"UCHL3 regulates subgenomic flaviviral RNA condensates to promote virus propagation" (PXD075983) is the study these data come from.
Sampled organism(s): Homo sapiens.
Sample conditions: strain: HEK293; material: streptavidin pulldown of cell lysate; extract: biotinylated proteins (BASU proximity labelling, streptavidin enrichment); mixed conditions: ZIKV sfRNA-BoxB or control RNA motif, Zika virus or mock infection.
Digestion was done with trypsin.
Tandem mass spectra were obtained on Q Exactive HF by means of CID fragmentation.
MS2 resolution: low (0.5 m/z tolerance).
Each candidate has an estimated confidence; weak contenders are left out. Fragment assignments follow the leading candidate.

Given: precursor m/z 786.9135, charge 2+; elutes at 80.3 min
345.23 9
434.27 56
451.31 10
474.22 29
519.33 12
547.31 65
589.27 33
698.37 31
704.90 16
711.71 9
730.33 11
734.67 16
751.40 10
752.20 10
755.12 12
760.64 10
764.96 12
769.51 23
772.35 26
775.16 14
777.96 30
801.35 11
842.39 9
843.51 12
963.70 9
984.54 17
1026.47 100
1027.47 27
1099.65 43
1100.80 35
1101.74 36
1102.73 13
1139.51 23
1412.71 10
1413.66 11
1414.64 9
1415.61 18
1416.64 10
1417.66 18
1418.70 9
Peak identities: 345.23 y3+ +AVR, 474.22 y4+ +E, 589.27 y5+ +D, 801.35 y7+ +PD, 1026.47 y10+ +PGA, 1139.51 y11+ +I, 434.27 b1+ +[TMTpro]-E, 547.31 b2+ +I, 772.35 b5+ +PGA, 984.54 b7+ +PD, 1099.65 b8+ +D, 519.33 a2+, 777.96 precursor-H2O++, 1027.47 y10+ 13C, 1100.80 b8+ 13C
ID: [TMTpro]-EIPGAPDDEAVR (prob. 99%)
PTMs: a TMTpro tag on the N-terminus
Molecular formula: C61[13C]7H110N16[15N]2O24
Calculated monoisotopic mass: 1571.8116 Da
Backbone bonds with an ion: 6 of 11
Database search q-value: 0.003
Protein match: Splicing factor 45 (RBM17, Q96I25)
Position in protein: 343-354
Peptide ends: one end was not made by the enzyme